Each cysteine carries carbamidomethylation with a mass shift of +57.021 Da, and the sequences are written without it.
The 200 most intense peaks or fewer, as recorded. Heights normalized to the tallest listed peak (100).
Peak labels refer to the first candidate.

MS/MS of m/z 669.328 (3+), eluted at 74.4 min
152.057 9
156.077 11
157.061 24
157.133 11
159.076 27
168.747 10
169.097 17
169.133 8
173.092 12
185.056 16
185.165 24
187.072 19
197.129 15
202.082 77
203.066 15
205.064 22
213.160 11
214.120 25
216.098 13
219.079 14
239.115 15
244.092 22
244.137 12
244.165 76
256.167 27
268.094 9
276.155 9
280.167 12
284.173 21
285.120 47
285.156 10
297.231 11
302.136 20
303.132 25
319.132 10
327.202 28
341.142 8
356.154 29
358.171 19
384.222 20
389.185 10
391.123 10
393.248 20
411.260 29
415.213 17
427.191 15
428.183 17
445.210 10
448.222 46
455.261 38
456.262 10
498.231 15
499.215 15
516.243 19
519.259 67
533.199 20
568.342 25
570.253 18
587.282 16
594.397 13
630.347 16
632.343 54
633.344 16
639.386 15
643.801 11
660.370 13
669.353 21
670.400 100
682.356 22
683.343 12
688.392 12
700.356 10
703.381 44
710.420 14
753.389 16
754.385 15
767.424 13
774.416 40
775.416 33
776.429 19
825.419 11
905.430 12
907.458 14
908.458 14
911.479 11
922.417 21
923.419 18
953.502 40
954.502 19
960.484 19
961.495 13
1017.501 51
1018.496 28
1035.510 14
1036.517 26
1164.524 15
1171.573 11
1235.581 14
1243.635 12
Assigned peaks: y2 +PK (244.17) | y4 +GM(ox) (448.22) | y5 +A (519.26) | y6 +L (632.34) | y7 +A (703.38) | y8 +A (774.42) | y10 +GE (960.48) | y11 +G (1017.50) | y12 +M(ox) (1164.52) | y13 +A (1235.58) | b2 +SN (202.08) | b3 +T (303.13) | b5 +AA (445.21) | b6 +A (516.24) | b7 +A (587.28) | b8 +L (700.36) | y3-CH4SO (327.20) | y4-CH4SO (384.22) | y4-NH3^2 (216.10) | y5-CH4SO (455.26) | y6-CH4SO (568.34) | y7-CH4SO (639.39) | y8-CH4SO (710.42) | y11-CH4SO (953.50) | y13-CH4SO (1171.57) | b2-NH3 (185.06) | b3-H2O (285.12) | b4-H2O (356.15) | b5-H2O (427.19) | b5-NH3 (428.18) | b6-H2O (498.23) | b6-NH3 (499.22) | b7-NH3 (570.25) | b8-H2O (682.36) | b8-NH3 (683.34) | b9-H2O (753.39) | b10-NH3 (825.42) | internal-GE-CO (159.08) | internal-TA (173.09) | internal-GE (187.07) | internal-M(ox)G (205.06) | internal-AAA (214.12) | internal-AM(ox) (219.08) | internal-GGE (244.09) | internal-AAL (256.17) | internal-AAAA (285.16) | internal-NTAA (358.17) | internal-LAGM(ox) (389.19) | y5-CH4SO M+1 (456.26) | y6 M+1 (633.34) | y8 M+1 (775.42) | y11-CH4SO M+1 (954.50) | y10 M+1 (961.50) | y11 M+1 (1018.50)
Assignment: SNTAAAALAAM(ox)GGEAALAGM(ox)PK (confidence 0.99)
Molecular formula: C82H140N24O30S2
Monoisotopic mass: 2004.9609 Da
Matched intensity: 64%
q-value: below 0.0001
Source protein: Protein translocase subunit SecA (secA, Q1LIN6)
Location: 886-907
Order not fixed by the main ion series: S1-N2, G13-E14, G19-M20, P21-K22

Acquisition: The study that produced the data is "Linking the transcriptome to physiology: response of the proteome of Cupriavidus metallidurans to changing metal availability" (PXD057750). Sample origin: Cupriavidus metallidurans CH34. The sample: medium: Tris-buffered mineral salt medium with sodium gluconate. Digest: trypsin. The fragmentation method was HCD, and the measurements were made on Orbitrap Exploris 480.